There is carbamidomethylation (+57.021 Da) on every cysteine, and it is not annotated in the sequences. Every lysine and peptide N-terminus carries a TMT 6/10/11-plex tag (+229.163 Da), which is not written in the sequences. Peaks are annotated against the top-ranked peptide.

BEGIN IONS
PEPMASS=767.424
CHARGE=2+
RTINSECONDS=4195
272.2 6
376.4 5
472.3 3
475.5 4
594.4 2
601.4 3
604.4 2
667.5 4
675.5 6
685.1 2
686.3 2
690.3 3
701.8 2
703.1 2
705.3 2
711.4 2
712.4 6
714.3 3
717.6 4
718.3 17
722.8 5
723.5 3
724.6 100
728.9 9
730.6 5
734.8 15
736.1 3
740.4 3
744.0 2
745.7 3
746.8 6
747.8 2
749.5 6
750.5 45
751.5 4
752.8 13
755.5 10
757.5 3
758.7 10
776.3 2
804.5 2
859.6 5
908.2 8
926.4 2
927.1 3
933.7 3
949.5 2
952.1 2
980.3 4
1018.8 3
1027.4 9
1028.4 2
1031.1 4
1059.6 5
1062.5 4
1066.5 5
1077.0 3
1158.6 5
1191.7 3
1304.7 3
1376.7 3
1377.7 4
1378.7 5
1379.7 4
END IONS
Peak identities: 376.4 -> y1, 475.5 -> y2, 675.5 -> y4, 804.5 -> y5, 933.7 -> y6, 1191.7 -> y8, 472.3 -> b2, 601.4 -> b3, 730.6 -> b4, 859.6 -> b5, 1059.6 -> b7, 1158.6 -> b8, 712.4 -> b4-H2O, 758.7 -> prec-H2O²⁺
Top hit: LEEEEAEVK - 90%
Mods: only the fixed ones | Formula: C61[13C]8H114N12[15N]2O24 | Calculated monoisotopic mass: 1532.8339 Da | Share of listed intensity explained: 15% | Bonds covered: 7 of 8 | Organism: Homo sapiens | Precursor neutral mass: 1532.833 Da

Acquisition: organism=Homo sapiens. Proteolytic enzyme: trypsin. Which instrument and fragmentation? Orbitrap Fusion Lumos and CID. Fragments were measured at unit resolution, so match them within 0.5 m/z.